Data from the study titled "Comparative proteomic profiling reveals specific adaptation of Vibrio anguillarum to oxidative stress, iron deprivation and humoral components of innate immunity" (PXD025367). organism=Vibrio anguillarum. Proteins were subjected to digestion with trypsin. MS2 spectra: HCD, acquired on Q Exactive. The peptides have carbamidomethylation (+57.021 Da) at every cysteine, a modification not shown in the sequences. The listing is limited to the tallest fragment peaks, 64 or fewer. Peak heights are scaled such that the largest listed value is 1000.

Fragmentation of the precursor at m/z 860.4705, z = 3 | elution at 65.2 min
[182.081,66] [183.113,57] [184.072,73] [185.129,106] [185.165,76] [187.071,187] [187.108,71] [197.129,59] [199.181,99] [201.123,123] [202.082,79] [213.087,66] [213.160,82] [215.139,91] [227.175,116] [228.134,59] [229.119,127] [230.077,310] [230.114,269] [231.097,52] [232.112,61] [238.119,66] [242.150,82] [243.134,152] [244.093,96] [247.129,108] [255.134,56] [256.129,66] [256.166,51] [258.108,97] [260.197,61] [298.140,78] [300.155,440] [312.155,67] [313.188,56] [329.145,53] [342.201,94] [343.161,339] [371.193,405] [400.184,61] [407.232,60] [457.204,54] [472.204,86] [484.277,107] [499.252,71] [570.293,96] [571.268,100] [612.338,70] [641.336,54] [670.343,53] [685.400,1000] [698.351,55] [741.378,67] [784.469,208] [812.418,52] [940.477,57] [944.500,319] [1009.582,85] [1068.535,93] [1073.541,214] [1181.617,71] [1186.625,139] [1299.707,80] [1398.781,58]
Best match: DALALQEAGAQIVLLECVPASLAAR (confidence 0.99)
Chemical formula: C112H191N31O36S
Error: +4.2 ppm
Share of listed intensity explained: 67%
Backbone bonds with an ion: 16 of 24
What each peak is: 685.400 = y7 | 784.469 = y8 | 944.500 = y9 | 1073.541 = y10 | 1186.625 = y11 | 1299.707 = y12 | 1398.781 = y13 | 187.071 = b2 | 300.155 = b3 | 371.193 = b4 | 484.277 = b5 | 612.338 = b6 | 741.378 = b7 | 812.418 = b8 | 940.477 = b10 | 1068.535 = b11 | 1181.617 = b12 | 183.113 = internal SL-H2O | 185.129 = internal AL | 185.165 = internal IV-CO | 197.129 = internal VP | 199.181 = internal LL-CO | 201.123 = internal SL | 213.160 = internal IV | 215.139 = internal LE-CO | 227.175 = internal LL | 230.114 = internal QE-CO | 238.119 = internal PAS-H2O | 242.150 = internal LQ | 243.134 = internal LE | 256.129 = internal PAS | 256.166 = internal ALA | 258.108 = internal QE | 313.188 = internal ALQ | 329.145 = internal QEA